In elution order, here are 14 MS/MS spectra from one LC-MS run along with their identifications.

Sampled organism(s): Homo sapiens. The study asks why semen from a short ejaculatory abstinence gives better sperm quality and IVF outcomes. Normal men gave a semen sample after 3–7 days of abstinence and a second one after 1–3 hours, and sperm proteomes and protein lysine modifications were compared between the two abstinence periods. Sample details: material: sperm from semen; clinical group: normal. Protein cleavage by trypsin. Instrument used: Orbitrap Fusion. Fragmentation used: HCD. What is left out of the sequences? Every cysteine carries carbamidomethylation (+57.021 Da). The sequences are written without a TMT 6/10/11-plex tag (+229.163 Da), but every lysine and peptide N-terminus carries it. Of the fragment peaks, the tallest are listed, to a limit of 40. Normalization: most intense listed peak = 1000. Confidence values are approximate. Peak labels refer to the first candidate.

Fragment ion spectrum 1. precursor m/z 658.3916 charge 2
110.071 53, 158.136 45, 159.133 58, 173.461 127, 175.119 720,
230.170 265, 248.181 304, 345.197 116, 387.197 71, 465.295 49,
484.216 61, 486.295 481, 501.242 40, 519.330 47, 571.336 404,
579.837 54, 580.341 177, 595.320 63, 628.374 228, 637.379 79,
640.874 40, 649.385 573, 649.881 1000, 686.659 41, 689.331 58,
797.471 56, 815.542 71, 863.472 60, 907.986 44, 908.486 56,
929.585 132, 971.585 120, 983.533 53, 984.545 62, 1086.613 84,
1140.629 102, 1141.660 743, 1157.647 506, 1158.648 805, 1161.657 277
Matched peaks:
ion	m/z
y1	175.119
whole tag	230.170
b1	345.197
y3	387.197
b4^2+	465.295
y4-NH3	484.216
y6^2+	486.295
y4	501.242
b6^2+	571.336
precursor-H2O^2+	649.385
precursor-NH3^2+	649.881
b3	815.542
b4	929.585
y6	971.585
b6	1141.660
First choice: DLKNPDR
Probability correct: 85%
PTMs: only the fixed ones
Chemical formula: C51[13C]8H100N14[15N]2O17
Theoretical neutral mass: 1314.7661 Da
Precursor mass error: +1.9 ppm
Bond coverage: 4 of 6
From protein: UDP-glucose 6-dehydrogenase (UGDH, O60701)
Taxon: Homo sapiens

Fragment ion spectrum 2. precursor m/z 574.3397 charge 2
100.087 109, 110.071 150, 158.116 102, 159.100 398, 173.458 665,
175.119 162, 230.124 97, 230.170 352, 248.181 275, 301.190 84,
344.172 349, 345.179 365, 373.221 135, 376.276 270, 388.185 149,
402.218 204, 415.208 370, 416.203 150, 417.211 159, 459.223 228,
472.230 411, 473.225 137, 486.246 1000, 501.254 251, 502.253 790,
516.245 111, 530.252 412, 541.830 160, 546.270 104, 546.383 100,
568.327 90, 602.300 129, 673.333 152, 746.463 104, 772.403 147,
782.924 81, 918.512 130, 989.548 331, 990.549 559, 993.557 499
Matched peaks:
ion	m/z
whole tag	230.170
y1	376.276
b2	402.218
y3	546.383
b4	602.300
b5	673.333
y5	746.463
b6	772.403
First choice: GDAEAVK
Probability correct: 90%
PTMs: only the fixed ones
Chemical formula: C44[13C]8H88N10[15N]2O16
Theoretical neutral mass: 1146.6650 Da
Precursor mass error: -0.2 ppm
Bond coverage: 4 of 6
From protein: Legumain (LGMN, Q99538)
Taxon: Homo sapiens

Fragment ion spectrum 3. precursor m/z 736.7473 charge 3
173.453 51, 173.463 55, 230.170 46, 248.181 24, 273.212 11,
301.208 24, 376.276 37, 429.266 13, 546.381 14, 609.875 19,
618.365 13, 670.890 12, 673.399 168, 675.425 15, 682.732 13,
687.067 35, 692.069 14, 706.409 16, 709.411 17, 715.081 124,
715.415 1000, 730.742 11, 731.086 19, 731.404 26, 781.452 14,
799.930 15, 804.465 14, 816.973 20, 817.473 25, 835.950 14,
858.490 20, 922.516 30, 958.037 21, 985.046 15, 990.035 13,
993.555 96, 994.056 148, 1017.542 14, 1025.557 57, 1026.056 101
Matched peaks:
ion	m/z
whole tag	230.170
a1	273.212
b1	301.208
y1	376.276
b2	429.266
y3	546.381
y7^2+	609.875
y4	675.425
precursor-CH4SO^3+	715.415
precursor-H2O^3+	730.742
y11^2+	781.452
y5	804.465
y12^2+	816.973
y12^2+ 13C	817.473
First choice: AQM(ox)ASAGQGKEEAVK
Probability correct: 90%
PTMs: oxidation on M3
Chemical formula: C85[13C]12H165N22[15N]3O30S
Theoretical neutral mass: 2207.2189 Da
Precursor mass error: +0.6 ppm
Bond coverage: 9 of 14
From protein: Myosin-14 (MYH14, Q7Z406)
Taxon: Homo sapiens

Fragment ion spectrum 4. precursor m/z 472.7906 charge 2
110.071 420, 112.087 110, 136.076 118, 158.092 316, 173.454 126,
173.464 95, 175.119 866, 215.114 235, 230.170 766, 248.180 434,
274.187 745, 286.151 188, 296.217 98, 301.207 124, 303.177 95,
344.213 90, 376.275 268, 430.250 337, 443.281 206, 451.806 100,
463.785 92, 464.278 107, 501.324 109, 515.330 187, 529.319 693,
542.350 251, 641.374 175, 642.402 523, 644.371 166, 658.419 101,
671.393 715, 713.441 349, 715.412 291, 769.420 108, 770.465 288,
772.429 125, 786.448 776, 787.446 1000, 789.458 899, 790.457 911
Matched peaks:
ion	m/z
immonium R-NH3	112.087
y1-NH3	158.092
y1	175.119
y2-NH3	215.114
whole tag	230.170
y3-NH3	286.151
b1	301.207
y3	303.177
b2	430.250
precursor-H2O^2+	463.785
precursor-NH3^2+	464.278
a3	501.324
y5	515.330
b3	529.319
b4	642.402
y6	644.371
b5	713.441
b6	770.465
First choice: AEVIAGR
Probability correct: 99%
PTMs: only the fixed ones
Chemical formula: C38[13C]4H74N11[15N]O12
Theoretical neutral mass: 943.5654 Da
Precursor mass error: +1.4 ppm
Bond coverage: 6 of 6
From protein: Phytanoyl-CoA hydroxylase-interacting protein-like (PHYHIPL, Q96FC7)
Taxon: Homo sapiens

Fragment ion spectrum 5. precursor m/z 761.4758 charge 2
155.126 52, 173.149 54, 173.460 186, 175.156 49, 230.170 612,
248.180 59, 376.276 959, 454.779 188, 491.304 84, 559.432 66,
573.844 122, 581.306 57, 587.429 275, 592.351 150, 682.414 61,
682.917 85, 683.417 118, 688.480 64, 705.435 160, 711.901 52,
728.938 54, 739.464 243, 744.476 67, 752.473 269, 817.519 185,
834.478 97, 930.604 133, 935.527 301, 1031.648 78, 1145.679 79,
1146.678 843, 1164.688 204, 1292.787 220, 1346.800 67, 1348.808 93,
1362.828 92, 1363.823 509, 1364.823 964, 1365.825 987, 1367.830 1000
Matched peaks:
ion	m/z
whole tag	230.170
y1	376.276
y2	491.304
a1	559.432
b6^2+	573.844
b1	587.429
y3	592.351
b2	688.480
y4	705.435
precursor-H2O^2+	752.473
b3	817.519
y5	834.478
b4	930.604
y6	935.527
b5	1031.648
b6	1146.678
First choice: KTEITDK
Probability correct: 99%
PTMs: only the fixed ones
Chemical formula: C59[13C]12H123N12[15N]3O20
Theoretical neutral mass: 1520.9382 Da
Precursor mass error: -0.8 ppm
Bond coverage: 6 of 6
From protein: RuvB-like 1 (RUVBL1, Q9Y265)
Taxon: Homo sapiens

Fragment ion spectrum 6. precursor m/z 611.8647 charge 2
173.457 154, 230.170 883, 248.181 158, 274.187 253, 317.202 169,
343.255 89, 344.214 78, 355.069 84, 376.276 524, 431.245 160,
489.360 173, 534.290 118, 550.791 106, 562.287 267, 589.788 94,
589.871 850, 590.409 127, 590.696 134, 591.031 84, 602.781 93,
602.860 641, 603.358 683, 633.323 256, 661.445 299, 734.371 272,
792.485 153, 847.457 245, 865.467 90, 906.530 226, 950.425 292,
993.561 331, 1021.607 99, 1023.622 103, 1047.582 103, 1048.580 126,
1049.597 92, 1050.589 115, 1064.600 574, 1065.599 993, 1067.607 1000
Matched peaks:
ion	m/z
whole tag	230.170
b1	317.202
y1	376.276
b2	431.245
y2	489.360
a3	534.290
b3	562.287
y3	590.409
precursor-H2O^2+	602.860
precursor-NH3^2+	603.358
b4	633.323
y4	661.445
b5	734.371
y5	792.485
b6	847.457
y6	906.530
First choice: SNMATLK
Probability correct: 99%
PTMs: only the fixed ones
Chemical formula: C47[13C]8H97N11[15N]2O15S
Theoretical neutral mass: 1221.7157 Da
Precursor mass error: -0.7 ppm
Bond coverage: 6 of 6
From protein: Isoform 3 of L-lactate dehydrogenase A chain (LDHA, P00338-3)
Taxon: Homo sapiens

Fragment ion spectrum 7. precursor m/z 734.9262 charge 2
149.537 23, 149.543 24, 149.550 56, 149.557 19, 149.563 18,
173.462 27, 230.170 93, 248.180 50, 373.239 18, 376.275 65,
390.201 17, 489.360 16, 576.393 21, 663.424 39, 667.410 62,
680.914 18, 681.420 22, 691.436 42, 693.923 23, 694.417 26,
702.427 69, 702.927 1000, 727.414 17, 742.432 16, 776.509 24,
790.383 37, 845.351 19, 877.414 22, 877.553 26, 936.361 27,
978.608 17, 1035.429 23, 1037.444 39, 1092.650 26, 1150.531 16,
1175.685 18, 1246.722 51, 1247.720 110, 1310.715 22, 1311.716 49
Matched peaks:
ion	m/z
whole tag	230.170
y1	376.275
y2	489.360
y3	576.393
y4	663.424
precursor-CH4SO^2+	702.927
b5-CH4SO	742.432
y5	776.509
y6	877.553
y7	978.608
y8	1092.650
First choice: M(ox)NTTLSSLK
Probability correct: 90%
PTMs: oxidation on M1
Chemical formula: C57[13C]8H115N13[15N]2O20S
Theoretical neutral mass: 1467.8373 Da
Precursor mass error: +0.4 ppm
Bond coverage: 8 of 8
From protein: Cytosolic phospholipase A2 (PLA2G4A, P47712)
Taxon: Homo sapiens

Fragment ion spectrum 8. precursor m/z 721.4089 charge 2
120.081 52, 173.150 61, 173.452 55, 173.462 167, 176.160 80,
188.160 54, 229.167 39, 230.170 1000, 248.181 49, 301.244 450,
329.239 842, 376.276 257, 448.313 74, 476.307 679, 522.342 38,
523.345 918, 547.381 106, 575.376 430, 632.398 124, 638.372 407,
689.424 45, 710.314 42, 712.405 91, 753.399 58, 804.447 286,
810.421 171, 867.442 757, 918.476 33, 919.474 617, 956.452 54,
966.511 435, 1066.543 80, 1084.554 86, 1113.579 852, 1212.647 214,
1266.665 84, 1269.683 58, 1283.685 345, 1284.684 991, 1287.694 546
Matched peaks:
ion	m/z
immonium F	120.081
whole tag	230.170
a1	301.244
b1	329.239
y1	376.276
a2	448.313
b2	476.307
y2	523.345
a3	547.381
b3	575.376
b4	632.398
y3	638.372
b5	689.424
precursor-H2O^2+	712.405
y4	753.399
b6	804.447
y5	810.421
y6	867.442
b7	919.474
y7	966.511
b8	1066.543
y8	1113.579
First choice: VFVGGDDFK
Probability correct: 99%
PTMs: only the fixed ones
Chemical formula: C62[13C]8H106N12[15N]2O18
Theoretical neutral mass: 1440.8019 Da
Precursor mass error: +1.0 ppm
Bond coverage: 8 of 8
From protein: Inositol-3-phosphate synthase 1 (ISYNA1, Q9NPH2)
Taxon: Homo sapiens

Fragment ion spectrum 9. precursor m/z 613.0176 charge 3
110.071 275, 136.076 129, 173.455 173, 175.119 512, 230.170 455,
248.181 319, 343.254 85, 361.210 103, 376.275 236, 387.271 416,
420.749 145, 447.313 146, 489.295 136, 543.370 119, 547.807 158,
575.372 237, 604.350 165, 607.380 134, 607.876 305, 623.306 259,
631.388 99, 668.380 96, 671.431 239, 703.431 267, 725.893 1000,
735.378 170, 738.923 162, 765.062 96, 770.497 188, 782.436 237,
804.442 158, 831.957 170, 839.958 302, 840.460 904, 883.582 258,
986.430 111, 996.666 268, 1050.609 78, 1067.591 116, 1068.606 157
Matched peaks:
ion	m/z
y1	175.119
whole tag	230.170
b1	361.210
y3	387.271
b5^2+	547.807
b6^2+	604.350
y8^2+	607.876
b3	623.306
b7^2+	668.380
b8^2+	725.893
y10^2+	738.923
b9^2+	782.436
y7-NH3	840.460
First choice: MFDKNLQDLVR
Probability correct: 99%
PTMs: only the fixed ones
Chemical formula: C76[13C]8H139N19[15N]2O22S
Theoretical neutral mass: 1836.0333 Da
Precursor mass error: -1.3 ppm
Bond coverage: 8 of 10
From protein: AP-3 complex subunit delta-1 (AP3D1, O14617)
Taxon: Homo sapiens

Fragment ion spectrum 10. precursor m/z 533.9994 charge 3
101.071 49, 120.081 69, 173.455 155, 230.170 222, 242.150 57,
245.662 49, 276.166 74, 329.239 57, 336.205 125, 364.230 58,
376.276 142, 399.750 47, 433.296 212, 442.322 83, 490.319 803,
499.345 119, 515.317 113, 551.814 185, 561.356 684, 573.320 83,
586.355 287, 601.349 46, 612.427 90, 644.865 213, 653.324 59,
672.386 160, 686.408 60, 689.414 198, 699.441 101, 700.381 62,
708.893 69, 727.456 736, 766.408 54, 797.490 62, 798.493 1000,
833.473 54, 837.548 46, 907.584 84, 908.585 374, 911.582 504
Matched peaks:
ion	m/z
immonium Q	101.071
whole tag	230.170
internal LQ	242.150
y3^2+	245.662
b1	329.239
y1	376.276
y2	433.296
b2	442.322
y3	490.319
b3	499.345
y4	561.356
b4	612.427
y5-NH3	672.386
y5	689.414
b5	727.456
b6	798.493
b7	911.582
First choice: VLGLDALQAGGK
Probability correct: 99%
PTMs: only the fixed ones
Chemical formula: C66[13C]8H128N16[15N]2O20
Theoretical neutral mass: 1598.9761 Da
Precursor mass error: +0.1 ppm
Bond coverage: 11 of 11
From protein: Doublecortin domain-containing protein 2C (DCDC2C, A8MYV0)
Taxon: Homo sapiens

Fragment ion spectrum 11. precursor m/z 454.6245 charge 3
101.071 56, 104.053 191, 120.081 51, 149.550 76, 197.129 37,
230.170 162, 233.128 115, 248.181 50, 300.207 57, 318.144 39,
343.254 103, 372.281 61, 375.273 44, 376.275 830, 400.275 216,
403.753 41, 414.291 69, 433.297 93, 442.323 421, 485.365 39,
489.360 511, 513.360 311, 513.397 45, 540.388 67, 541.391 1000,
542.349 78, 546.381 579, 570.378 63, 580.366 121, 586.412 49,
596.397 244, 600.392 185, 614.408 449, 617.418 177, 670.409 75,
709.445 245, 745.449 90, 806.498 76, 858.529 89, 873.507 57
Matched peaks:
ion	m/z
immonium Q	101.071
immonium M	104.053
whole tag	230.170
a2	372.281
y1	376.275
b2	400.275
a3	485.365
y2	489.360
b3	513.360
a4	586.412
b4-H2O	596.397
y3-NH3	600.392
b4	614.408
y3	617.418
b5	745.449
b6	873.507
First choice: GLLTMQLK
Probability correct: 99%
PTMs: only the fixed ones
Chemical formula: C56[13C]8H114N12[15N]2O15S
Theoretical neutral mass: 1360.8518 Da
Precursor mass error: -0.1 ppm
Bond coverage: 6 of 7
From protein: Sperm-associated antigen 8 (SPAG8, Q99932)
Taxon: Homo sapiens

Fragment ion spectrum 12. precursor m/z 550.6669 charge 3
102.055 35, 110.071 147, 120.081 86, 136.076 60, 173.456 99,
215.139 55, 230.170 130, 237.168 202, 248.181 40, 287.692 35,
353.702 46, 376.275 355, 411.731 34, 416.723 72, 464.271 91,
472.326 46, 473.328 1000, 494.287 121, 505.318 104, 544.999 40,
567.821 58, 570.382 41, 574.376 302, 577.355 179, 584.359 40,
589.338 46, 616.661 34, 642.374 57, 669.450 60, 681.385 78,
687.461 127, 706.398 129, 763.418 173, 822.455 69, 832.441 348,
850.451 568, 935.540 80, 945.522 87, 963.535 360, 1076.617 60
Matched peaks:
ion	m/z
immonium E	102.055
immonium F	120.081
internal LT	215.139
whole tag	230.170
y2^2+	237.168
y3^2+	287.692
y1	376.275
b2	464.271
y2	473.328
y3	574.376
b3	577.355
y4-H2O	669.450
y4	687.461
b4	706.398
b5	763.418
a6	822.455
b6-H2O	832.441
b6	850.451
a7	935.540
b7-H2O	945.522
b7	963.535
b8	1076.617
First choice: SFIEGSLLTPK
Probability correct: 99%
PTMs: only the fixed ones
Chemical formula: C71[13C]8H130N14[15N]2O21
Theoretical neutral mass: 1648.9806 Da
Precursor mass error: -1.0 ppm
Bond coverage: 9 of 10
From protein: Oxysterol-binding protein 2 (OSBP2, Q969R2)
Taxon: Homo sapiens

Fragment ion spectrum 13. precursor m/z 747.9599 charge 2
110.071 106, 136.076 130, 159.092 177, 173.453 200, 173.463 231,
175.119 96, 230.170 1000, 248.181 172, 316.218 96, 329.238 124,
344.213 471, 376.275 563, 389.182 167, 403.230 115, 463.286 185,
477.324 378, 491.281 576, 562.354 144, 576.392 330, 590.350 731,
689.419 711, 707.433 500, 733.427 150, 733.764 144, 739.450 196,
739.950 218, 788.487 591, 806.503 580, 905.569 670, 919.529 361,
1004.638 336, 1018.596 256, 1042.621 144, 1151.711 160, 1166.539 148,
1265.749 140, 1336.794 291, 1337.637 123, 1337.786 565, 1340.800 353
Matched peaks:
ion	m/z
whole tag	230.170
a1	316.218
b1	344.213
y1	376.275
a2	463.286
y2	477.324
b2	491.281
a3	562.354
y3	576.392
b3	590.350
b4	689.419
y4	707.433
precursor-NH3^2+	739.450
precursor-NH3^2+ 13C	739.950
b5	788.487
y5	806.503
y6	905.569
b6	919.529
y7	1004.638
b7	1018.596
y8	1151.711
First choice: NFVVVMVTK
Probability correct: 99%
PTMs: only the fixed ones
Chemical formula: C64[13C]8H121N13[15N]2O16S
Theoretical neutral mass: 1493.9046 Da
Precursor mass error: +0.5 ppm
Bond coverage: 8 of 8

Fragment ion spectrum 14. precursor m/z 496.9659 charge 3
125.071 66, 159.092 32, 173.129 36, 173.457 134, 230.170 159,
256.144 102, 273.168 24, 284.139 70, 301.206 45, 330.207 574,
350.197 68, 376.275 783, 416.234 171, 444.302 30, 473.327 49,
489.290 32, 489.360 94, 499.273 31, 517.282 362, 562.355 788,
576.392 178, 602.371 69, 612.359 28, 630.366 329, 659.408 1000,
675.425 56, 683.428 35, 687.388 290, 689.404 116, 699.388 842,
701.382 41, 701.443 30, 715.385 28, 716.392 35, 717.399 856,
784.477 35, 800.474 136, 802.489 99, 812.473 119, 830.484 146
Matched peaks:
ion	m/z
immonium W	159.092
whole tag	230.170
internal PW-CO	256.144
y2-NH3^2+	273.168
internal PW	284.139
b1	301.206
y3^2+	330.207
y1	376.275
b2	416.234
a3	489.290
b3-H2O	499.273
b3	517.282
y2	562.355
a4	602.371
b4-H2O	612.359
b4	630.366
y3	659.408
a5	689.404
b5-H2O	699.388
b5	717.399
a6	802.489
b6-H2O	812.473
b6	830.484
First choice: ADTLSLPWK
Probability correct: 99%
PTMs: only the fixed ones
Chemical formula: C64[13C]8H115N13[15N]2O18
Theoretical neutral mass: 1487.8754 Da
Precursor mass error: +0.3 ppm
Bond coverage: 8 of 8
From protein: Dynein axonemal heavy chain 17 (DNAH17, Q9UFH2)
Taxon: Homo sapiens